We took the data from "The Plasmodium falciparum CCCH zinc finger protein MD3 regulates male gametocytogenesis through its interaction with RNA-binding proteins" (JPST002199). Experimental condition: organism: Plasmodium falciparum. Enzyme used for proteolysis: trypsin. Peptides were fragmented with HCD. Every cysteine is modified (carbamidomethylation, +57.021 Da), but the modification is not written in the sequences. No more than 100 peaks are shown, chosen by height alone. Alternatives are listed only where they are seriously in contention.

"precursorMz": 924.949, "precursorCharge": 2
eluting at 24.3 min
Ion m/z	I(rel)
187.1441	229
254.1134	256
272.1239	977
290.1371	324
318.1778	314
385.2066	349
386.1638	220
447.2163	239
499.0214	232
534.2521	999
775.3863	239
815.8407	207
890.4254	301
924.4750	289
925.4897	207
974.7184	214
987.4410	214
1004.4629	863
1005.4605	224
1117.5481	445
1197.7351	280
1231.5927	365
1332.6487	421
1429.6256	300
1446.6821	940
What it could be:
1. TSTINTNINDQISEGNK (0.99)
Modified residues: none; Elemental formula: C74H125N23O32; Calculated monoisotopic mass: 1847.8861 Da; Neutral mass: 1847.883 Da; Specificity: one end was not made by the enzyme; Order not shown by the fragments: T1-T3, Q11-I12, G15-K17
Peak annotations: [(534.25, "y5"), (272.12, "b3-H2O"), (1446.68, "y13"), (1004.46, "y9"), (1117.55, "y10"), (1332.65, "y12"), (1231.59, "y11"), (385.21, "b4-H2O"), (290.14, "b3"), (318.18, "y3"), (890.43, "y8"), (447.22, "y4"), (775.39, "y7"), (1005.46, "y9 isotope"), (987.44, "y9-NH3")]